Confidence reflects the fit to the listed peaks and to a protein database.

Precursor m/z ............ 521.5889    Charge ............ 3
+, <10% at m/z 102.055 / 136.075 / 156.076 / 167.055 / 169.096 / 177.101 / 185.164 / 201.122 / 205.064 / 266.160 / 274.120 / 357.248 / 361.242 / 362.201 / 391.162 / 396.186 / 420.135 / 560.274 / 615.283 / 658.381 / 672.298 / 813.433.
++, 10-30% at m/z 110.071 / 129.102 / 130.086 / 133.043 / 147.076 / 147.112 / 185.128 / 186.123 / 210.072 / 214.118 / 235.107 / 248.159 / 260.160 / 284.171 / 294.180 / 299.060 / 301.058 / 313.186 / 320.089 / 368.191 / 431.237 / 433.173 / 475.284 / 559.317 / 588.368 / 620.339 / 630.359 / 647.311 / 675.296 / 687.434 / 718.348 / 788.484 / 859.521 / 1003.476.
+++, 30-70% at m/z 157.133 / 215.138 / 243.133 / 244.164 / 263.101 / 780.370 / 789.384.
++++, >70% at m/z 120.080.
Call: IEIGM(+15.99)DVAASEFHK
Confidence: 99%
PTMs: oxidation on M5; Chemical formula: C68H107N17O23S; Monoisotopic mass: 1561.7446 Da; Mass error: +0.1 ppm; Matched intensity: 41%; Protein match: Enolase (LOC116297526, A0A6P8I1G4); Residues: 286-299; Observed mass: 1561.745 Da; Order not fixed by the main ion series: I1-E2, I3-M5
Assigned peaks: 102.06 (imm. E), 110.07 (imm. H), 120.08 (imm. F), 129.10 (y1-18), 130.09 (y1-17), 147.11 (y1), 215.14 (a2), 243.13 (b2), 266.16 (y2-18), 284.17 (y2), 320.09 (GM(+15.99)D internal), 431.24 (y3), 433.17 (IGM(+15.99)D internal), 560.27 (b5), 647.31 (y5), 675.30 (b6), 718.35 (y6), 789.38 (y7), 1003.48 (b10)

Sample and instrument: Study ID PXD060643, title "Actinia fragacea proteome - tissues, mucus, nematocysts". The sample is from Actinia fragacea. The sample: extract: SDT buffer protein extract, trypsin digest. Protease for the digest: trypsin. The mass spectrometer used for acquisition was Q Exactive HF.